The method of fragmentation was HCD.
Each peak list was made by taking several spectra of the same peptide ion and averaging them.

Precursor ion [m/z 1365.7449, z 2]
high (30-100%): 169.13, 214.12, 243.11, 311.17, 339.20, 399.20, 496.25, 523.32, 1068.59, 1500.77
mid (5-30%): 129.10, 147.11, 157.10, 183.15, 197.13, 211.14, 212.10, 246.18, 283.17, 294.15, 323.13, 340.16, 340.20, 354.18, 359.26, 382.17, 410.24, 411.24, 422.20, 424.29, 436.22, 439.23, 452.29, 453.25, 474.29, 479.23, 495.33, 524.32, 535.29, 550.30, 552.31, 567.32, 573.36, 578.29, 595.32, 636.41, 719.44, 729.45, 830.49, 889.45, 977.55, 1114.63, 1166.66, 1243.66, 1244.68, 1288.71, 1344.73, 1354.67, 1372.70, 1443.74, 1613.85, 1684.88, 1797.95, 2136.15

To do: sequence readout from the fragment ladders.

The precursor appears at m/z 1365.7449 with charge 2+; its neutral mass is 2729.475 Da.

Beginning at water plus a proton (19.018), read the y ions from the C-terminus:
y1 147.11: +128.09 = K
y2 246.18: +99.07 = V
y3 359.26: +113.08 = L/I
y4 474.29: +115.03 = D
y5 573.36: +99.07 = V
y 729.45: +156.09 = a gap consistent with R, or G + V
y 830.49: +101.04 = T
y 977.55: +147.06 = F
y 1243.66: +266.11 = a gap consistent with E + H
y 1372.70: +129.04 = E
y 1443.74: +71.04 = A
y 1500.77: +57.03 = G
y 1613.85: +113.08 = L/I
y 1684.88: +71.03 = A
y 1797.95: +113.07 = L/I
y 2136.15: +338.20 = an unassigned stretch
How far from the last y ion to MH+? 594.33 = an unassigned stretch

The b series goes from the N-terminus, and its starting value is a proton (1.007):
b 157.10: +156.09 = a gap consistent with R, or G + V
b 214.12: +57.02 = G
b 399.20: +185.08 = a gap consistent with A + N, or G + Q
b 496.25: +97.05 = P
b 595.32: +99.07 = V

Reading, N- to C-terminus: (156.09 Da)G(185.08 Da)PV(338.20 Da)LALGAE(266.11 Da)FT(156.09 Da)VDLVK (unresolved stretches are given as masses). Any L could be I.

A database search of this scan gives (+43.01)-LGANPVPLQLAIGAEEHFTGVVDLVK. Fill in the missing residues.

Gap 156.09 -> (+43.01)-L (156.090)
Gap 185.08 -> AN (185.080)
Gap 338.20 -> PLQ (338.195)
Gap 266.11 -> EH (266.102)
Gap 156.09 -> GV (156.090)
Whole peptide: calculated 2729.475 Da, measured 2729.475.

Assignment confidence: secure
Interpreted peaks: 129.10 a1; 147.11 y1; 157.10 b1; 169.13 int PV-CO; 183.15 int PL-CO; 197.13 int PV; 211.14 int PL; 212.10 int NP; 214.12 b2; 243.11 int GAN; 246.18 y2; 311.17 int NPV; 339.20 int PLQ; 340.16 int GANP; 340.20 int PLQ M+1; 359.26 y3; 382.17 b4-NH3; 399.20 b4; 452.29 int PLQL; 474.29 y4; 479.23 b5-NH3; 496.25 b5; 523.32 int PLQLA; 524.32 int PLQLA M+1; 567.32 a6; 573.36 y5; 578.29 b6-NH3; 595.32 b6; 636.41 int PLQLAI; 729.45 y7; 830.49 y8; 977.55 y9; 1068.59 y20(2+); 1114.63 y10; 1166.66 y22(2+); 1243.66 y11; 1244.68 y11 M+1; 1372.70 y12; 1443.74 y13; 1500.77 y14; 1613.85 y15; 1684.88 y16; 1797.95 y17; 2136.15 y20